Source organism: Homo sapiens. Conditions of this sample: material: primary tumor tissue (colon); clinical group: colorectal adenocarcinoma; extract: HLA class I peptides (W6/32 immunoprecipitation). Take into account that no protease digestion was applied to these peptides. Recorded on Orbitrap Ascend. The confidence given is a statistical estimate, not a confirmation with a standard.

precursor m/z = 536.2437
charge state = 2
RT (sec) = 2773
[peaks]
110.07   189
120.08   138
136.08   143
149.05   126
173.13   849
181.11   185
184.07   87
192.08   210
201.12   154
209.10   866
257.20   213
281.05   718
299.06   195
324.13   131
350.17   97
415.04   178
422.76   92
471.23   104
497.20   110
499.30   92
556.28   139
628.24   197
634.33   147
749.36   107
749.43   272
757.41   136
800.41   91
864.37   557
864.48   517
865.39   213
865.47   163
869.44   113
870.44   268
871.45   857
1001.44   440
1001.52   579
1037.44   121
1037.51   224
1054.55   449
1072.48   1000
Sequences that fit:
* THEEMPQSI 0.90
Modifications: none | Calculated mass: 1070.4703 Da | Matched intensity: 6% | Bond coverage: 2 of 8 | Protein match: Large ribosomal subunit protein uL4m (MRPL4, Q9BYD3) | Protein positions: 222-230 | Species: Homo sapiens
Annotated peaks: 497.20 (b4+) | 628.24 (b5+) | 201.12 (y2-H2O+) | 110.07 (immonium H)